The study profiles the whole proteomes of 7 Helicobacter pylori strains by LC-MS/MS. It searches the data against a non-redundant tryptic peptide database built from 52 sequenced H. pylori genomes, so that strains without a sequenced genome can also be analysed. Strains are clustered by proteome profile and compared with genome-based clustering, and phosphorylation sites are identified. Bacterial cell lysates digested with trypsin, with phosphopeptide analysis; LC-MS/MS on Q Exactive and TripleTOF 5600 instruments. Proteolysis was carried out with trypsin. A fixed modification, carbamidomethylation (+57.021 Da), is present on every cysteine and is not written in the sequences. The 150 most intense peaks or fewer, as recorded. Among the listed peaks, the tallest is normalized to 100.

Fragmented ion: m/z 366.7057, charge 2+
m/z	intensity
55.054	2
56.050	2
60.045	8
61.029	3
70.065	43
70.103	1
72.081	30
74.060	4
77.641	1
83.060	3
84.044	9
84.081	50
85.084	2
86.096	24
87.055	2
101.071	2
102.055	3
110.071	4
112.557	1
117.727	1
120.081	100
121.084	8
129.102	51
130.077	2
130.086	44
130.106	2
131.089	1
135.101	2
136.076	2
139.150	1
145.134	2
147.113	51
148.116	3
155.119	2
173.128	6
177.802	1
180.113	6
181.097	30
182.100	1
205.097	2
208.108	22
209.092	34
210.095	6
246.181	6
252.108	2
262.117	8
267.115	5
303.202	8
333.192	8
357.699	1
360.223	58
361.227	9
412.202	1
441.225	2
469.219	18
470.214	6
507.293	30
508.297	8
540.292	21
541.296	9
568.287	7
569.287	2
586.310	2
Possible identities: {"QPFGGVK": "99%"}
Elemental formula: C34H53N9O9
Calculated monoisotopic mass: 731.3966 Da
Share of listed intensity explained: 79%
Backbone bonds with an ion: 5 of 6
Neutral mass: 731.397 Da
Annotation: 70.065 [Imm-P], 72.081 [Imm-V], 84.044 [Imm-Q-NH3], 84.081 [Imm-K-NH3], 85.084 [Imm-K-NH3 isotope], 101.071 [a1], 120.081 [Imm-F], 121.084 [Imm-F isotope], 129.102 [y1-H2O], 130.086 [y1-NH3], 130.106 [y1-H2O isotope], 131.089 [y1-NH3 isotope], 147.113 [y1], 148.116 [y1 isotope], 205.097 [int FG], 208.108 [b2-H2O], 209.092 [b2-NH3], 210.095 [b2-NH3 isotope], 246.181 [y2], 262.117 [int FGG], 303.202 [y3], 357.699 [parent-H2O++], 360.223 [y4], 361.227 [y4 isotope], 412.202 [b4-H2O], 469.219 [b5-H2O], 507.293 [y5], 508.297 [y5 isotope], 568.287 [b6-H2O], 569.287 [b6-H2O isotope]